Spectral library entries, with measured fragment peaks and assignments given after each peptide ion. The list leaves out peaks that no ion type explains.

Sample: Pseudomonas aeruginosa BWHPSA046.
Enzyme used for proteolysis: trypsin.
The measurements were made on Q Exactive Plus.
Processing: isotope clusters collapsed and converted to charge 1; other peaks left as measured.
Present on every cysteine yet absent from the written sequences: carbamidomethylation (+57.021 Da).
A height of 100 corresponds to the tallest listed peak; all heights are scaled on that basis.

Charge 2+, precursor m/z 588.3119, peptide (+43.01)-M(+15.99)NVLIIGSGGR
86.097 100 immonium L/I
87.056 5 immonium N
175.119 20 y1
191.049 11 b1
232.140 4 y2
305.090 9 b2
376.163 5 a3
404.159 10 b3
433.212 11 y5
546.300 15 y6
659.385 13 y7
772.467 34 y8
985.575 7 y10
Match confidence: highly likely, 90%